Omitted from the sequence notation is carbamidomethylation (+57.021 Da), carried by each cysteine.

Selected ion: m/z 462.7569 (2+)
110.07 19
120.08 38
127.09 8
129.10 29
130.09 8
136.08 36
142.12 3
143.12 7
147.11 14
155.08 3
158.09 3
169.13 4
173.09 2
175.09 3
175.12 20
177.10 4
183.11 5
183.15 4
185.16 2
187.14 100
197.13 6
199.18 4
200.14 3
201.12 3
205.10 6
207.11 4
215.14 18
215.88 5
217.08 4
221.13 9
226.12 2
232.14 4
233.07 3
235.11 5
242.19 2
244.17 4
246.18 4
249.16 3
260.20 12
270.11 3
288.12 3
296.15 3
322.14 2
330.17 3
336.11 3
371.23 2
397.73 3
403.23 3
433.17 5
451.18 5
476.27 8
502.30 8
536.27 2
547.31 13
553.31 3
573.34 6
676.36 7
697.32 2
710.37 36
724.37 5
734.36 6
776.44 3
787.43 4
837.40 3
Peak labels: 110.07 is immonium H, 158.09 is y(1)-NH3+, 175.12 is y(1)+, 296.15 is a(2)+, 502.30 is y(4)+, 787.43 is y(6)+
Call: HWVS[+27.9949]VLR
Assignment confidence: 0.25
Lower-ranked matches: TIYESLAK, 0.10; something else, 0.65
More than one sequence is compatible with the scan.
Measured neutral mass: 923.499 Da

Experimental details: The origin of the sample is Brachypodium distachyon. Recorded for this sample: material: leaf; health: healthy; extract: co-immunoprecipitation eluate, in-gel trypsin digest. Proteins were cut into peptides with trypsin. The instrument in this experiment was Q Exactive HF; ions were fragmented by HCD.